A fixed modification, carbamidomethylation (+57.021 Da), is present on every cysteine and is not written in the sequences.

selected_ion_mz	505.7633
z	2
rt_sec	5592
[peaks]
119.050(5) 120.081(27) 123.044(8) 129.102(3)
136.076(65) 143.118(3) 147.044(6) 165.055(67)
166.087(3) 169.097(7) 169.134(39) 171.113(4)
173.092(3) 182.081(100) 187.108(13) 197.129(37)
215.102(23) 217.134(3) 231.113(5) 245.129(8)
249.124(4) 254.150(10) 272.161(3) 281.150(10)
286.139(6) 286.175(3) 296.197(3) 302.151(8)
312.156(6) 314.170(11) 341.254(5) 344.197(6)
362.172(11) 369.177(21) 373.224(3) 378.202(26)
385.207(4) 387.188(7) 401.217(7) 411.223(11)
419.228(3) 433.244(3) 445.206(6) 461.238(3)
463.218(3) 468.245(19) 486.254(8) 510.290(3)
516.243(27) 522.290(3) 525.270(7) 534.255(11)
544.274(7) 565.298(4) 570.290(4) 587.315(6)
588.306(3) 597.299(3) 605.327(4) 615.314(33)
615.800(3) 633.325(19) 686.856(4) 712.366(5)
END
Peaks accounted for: {"182.081": "y1", "281.150": "y2", "378.202": "y3", "525.270": "y4", "215.102": "b2", "314.170": "b3", "385.207": "b4", "486.254": "b5", "633.325": "b6", "468.245": "b5-18", "615.314": "b6-18", "712.366": "b7-18", "187.108": "a2", "286.175": "a3", "605.327": "a6", "143.118": "int VA-28", "169.134": "int PV-28", "171.113": "int VA", "173.092": "int AT", "197.129": "int PV", "217.134": "int FP-28", "231.113": "int TF-18", "245.129": "int FP", "249.124": "int TF", "254.150": "int VAT-18", "272.161": "int VAT", "286.139": "int DVA", "344.197": "int FPV", "387.188": "int DVAT", "419.228": "int VATF", "120.081": "imm F", "136.076": "imm Y"}
Putative peptide: VDVATFPVY, 99%
Mods: none | Theoretical neutral mass: 1009.5120 Da | Error: -0.0 ppm | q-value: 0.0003 | Source protein: Endonuclease domain-containing 1 protein (ENDOD1, O94919) | Residues: 435-443 | Taxon: Homo sapiens | Neutral mass: 1009.512 Da

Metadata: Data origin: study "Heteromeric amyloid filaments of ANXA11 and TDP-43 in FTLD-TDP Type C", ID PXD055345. Source species: Homo sapiens. Proteolysis was carried out with chymotrypsin. Spectra were recorded on Q Exactive Plus using HCD fragmentation.